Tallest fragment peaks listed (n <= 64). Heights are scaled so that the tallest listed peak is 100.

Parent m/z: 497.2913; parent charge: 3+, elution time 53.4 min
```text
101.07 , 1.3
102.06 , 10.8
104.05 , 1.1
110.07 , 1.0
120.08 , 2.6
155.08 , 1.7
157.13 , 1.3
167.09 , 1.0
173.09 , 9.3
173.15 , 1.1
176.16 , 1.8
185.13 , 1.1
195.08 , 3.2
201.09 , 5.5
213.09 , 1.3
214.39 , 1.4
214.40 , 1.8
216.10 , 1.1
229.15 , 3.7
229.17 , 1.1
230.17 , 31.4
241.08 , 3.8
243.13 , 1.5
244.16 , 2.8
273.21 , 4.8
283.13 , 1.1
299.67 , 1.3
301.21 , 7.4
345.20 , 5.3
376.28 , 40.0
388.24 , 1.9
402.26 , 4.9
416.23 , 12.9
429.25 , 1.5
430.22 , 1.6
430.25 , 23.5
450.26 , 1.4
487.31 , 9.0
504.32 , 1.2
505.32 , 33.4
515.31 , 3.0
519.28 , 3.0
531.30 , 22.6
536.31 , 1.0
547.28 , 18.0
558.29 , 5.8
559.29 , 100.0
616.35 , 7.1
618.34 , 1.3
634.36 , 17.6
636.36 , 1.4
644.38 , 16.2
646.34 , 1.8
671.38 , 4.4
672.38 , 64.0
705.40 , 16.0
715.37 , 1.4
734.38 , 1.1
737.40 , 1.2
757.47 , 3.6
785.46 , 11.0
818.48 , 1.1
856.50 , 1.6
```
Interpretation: (tmt)-AEELLAEEK(tmt) [0.99]
Modifications: a TMT 6/10/11-plex tag on the N-terminus and a TMT 6/10/11-plex tag on K9
Chemical formula: C60[13C]8H114N12[15N]2O22
Error: +5.3 ppm
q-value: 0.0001
Source protein: Dynamin-1-like protein (Dnm1l, Q8K1M6)
Protein's organism: Mus musculus
Observed mass: 1488.852 Da
Peak assignments: 102.06 is immonium E, 157.13 is LA-CO internal, 173.09 is AE-CO internal, 185.13 is LA internal, 201.09 is AE internal, 230.17 is cleaved tag, 243.13 is EL internal, 244.16 is y2-H2O 2+, 273.21 is a1, 301.21 is b1, 376.28 is y1, 402.26 is a2, 430.25 is b2, 487.31 is y2-H2O, 505.32 is y2, 531.30 is a3, 559.29 is b3, 616.35 is y3-H2O, 634.36 is y3, 644.38 is a4, 672.38 is b4, 705.40 is y4, 757.47 is a5, 785.46 is b5, 818.48 is y5, 856.50 is b6

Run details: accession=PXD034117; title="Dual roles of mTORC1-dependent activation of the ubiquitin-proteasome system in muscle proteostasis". The sample was sourced from Mus musculus. Experimental condition: material: skeletal muscle. The proteins were cleaved with trypsin. Acquisition was done on Q Exactive HF.